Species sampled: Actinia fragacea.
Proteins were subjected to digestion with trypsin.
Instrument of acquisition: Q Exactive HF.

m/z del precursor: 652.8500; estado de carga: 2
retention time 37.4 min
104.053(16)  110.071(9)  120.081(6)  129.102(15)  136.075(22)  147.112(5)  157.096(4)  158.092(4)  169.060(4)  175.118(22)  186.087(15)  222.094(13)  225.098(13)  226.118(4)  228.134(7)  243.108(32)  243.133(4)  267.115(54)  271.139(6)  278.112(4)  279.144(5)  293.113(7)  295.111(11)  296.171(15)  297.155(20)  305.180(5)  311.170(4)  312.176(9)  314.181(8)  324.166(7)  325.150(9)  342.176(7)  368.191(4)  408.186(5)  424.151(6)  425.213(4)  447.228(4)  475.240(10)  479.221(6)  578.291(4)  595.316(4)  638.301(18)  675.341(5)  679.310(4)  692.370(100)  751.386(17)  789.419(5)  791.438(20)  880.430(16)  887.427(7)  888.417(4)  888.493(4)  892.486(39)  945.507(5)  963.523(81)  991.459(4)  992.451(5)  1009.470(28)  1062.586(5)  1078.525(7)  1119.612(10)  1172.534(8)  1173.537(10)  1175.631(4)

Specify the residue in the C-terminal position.
Arginine, written R.

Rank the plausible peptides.
ANGVATVPYTVGR
P(correct): 0.99

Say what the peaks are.
ion	m/z
y6+	692.37
y9+	963.52
y8+	892.49
b3+	243.11
y1+	175.12
immonium Y	136.08
y7+	791.44
b2+	186.09
internal GV-CO	129.10
b3-H2O+	225.10
y11+	1119.61
b4-NH3+	325.15
y3-NH3+	314.18
b4-H2O+	324.17
internal GVA	228.13
b4+	342.18
internal NGV	271.14
y6-NH3+	675.34
y9-H2O+	945.51
y10+	1062.59
y5+	595.32
a2+	158.09
y5-NH3+	578.29
b2-NH3+	169.06
internal GV	157.10
Apparently also in the isolation window: MYEELYYHR [z=2] - b2+ 295.11, y2+ 312.18, b3+ 424.15, y3+ 475.24, y4+ 638.30, y5+ 751.39, y6+ 880.43, y7+ 1009.47, y8+ 1172.53